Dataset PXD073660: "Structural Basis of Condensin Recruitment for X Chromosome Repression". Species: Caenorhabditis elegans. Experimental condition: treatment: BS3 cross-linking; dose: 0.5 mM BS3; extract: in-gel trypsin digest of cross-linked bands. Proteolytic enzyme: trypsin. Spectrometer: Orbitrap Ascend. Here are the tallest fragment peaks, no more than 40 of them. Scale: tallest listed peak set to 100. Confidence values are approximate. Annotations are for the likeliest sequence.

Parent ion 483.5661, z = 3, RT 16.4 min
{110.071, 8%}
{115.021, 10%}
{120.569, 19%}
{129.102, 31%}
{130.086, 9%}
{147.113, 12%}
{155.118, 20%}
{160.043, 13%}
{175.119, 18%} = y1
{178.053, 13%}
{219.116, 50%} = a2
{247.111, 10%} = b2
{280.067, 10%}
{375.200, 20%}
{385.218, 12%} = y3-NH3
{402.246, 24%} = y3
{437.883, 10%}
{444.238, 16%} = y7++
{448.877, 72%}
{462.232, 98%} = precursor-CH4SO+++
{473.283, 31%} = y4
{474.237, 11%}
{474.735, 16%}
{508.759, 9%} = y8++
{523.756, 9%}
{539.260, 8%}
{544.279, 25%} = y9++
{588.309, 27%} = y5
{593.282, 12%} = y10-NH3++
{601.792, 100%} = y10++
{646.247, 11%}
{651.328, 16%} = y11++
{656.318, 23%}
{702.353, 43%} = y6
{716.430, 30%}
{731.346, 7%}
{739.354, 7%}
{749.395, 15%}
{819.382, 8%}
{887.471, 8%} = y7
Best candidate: M(ox)VDAEK(cam)NDANIR (prob. 90%)
PTMs: oxidation on M1 and carbamidomethylation on K6
Formula: C57H97N19O23S
Monoisotopic mass: 1447.6725 Da
Precursor error: +2.7 ppm
Cleavages seen: 10 of 11
Observed mass: 1447.676 Da